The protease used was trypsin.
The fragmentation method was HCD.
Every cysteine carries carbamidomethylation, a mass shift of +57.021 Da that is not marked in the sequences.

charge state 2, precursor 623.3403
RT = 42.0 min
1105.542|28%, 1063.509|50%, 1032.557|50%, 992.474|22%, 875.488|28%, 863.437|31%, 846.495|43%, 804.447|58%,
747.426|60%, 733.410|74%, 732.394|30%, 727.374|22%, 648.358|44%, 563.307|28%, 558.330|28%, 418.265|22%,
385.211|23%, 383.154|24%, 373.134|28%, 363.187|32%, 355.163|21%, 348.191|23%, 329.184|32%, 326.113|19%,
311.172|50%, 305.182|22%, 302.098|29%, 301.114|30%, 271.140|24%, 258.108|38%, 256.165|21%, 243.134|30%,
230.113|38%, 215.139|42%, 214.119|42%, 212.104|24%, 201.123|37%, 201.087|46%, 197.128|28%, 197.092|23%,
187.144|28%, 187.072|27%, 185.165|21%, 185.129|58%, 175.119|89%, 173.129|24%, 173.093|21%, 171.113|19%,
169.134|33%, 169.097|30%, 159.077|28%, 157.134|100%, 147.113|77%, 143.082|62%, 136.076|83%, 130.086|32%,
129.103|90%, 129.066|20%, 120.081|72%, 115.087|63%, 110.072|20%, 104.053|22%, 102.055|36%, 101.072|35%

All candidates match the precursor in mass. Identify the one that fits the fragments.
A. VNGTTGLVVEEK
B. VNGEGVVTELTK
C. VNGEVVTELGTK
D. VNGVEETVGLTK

Select C (VNGEVVTELGTK). Match counts for b and y ions: 4 for A, 5 for B, 9 for C and 6 for D.

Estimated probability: 99%
What each peak is:
imm(E): 102.055
y1-H2O: 129.103
y1-NH3: 130.086
y1: 147.113
b2-NH3: 197.092
b2: 214.119
b3: 271.140
y3: 305.182
b4-NH3: 383.154
y4: 418.265
y6: 648.358
y7: 747.426
y8: 846.495
y10: 1032.557